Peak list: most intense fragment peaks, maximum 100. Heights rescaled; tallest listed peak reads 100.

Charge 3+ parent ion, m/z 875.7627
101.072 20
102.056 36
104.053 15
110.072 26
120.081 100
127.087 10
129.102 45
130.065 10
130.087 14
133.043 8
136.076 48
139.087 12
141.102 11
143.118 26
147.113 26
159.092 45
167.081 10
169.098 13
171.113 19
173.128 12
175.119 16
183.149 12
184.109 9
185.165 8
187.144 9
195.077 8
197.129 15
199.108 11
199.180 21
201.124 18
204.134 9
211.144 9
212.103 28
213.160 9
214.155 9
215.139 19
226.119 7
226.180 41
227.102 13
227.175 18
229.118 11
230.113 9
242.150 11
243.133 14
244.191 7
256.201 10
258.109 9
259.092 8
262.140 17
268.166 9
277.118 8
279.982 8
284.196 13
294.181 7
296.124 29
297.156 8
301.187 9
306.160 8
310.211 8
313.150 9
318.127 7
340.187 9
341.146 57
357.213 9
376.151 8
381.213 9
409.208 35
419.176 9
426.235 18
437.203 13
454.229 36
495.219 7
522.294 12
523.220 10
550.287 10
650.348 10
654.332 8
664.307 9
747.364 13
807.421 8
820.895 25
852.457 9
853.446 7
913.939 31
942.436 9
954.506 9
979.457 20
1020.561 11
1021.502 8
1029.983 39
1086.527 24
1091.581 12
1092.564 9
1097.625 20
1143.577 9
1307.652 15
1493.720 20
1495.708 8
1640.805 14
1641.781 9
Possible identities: {"[+57.0215]-GPELLTMWFGESEANVREIFDK": "medium, 65%"}
Neutral mass: 2624.266 Da
Labelled peaks: immonium F 120.081 | b3 341.146 | y1-18 129.102 | immonium W 159.092 | y17^2 1029.983 | immonium E 102.056 | b4 454.229 | y3 409.208 | y15^2 913.939 | b2 212.103 | y1 147.113 | y14^2 820.895 | y18^2 1086.527 | int(LL-28) 199.180 | y13 1493.720 | y16^2 979.457 | int(LT) 215.139 | int(LL) 227.175 | a4 426.235 | y2 262.140 | immonium M 104.053 | int(LT-18) 197.129 | y11 1307.652 | y14 1640.805 | y1-17 130.087 | int(EL) 243.133 | int(PE) 227.102 | y13^2 747.364 | y9 1091.581 | y4 522.294 | int(PE-28) 199.108 | b6-18 650.348 | int(LT-28) 187.144 | a2 184.109 | int(TMW) 419.176 | int(PEL) 340.187 | a3 313.150 | y11^2 654.332 | int(MW) 318.127

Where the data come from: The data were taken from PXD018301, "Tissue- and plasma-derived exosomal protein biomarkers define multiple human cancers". Species in the dataset: Homo sapiens and Mus musculus. The proteins had been digested by trypsin. The fragmentation method was HCD.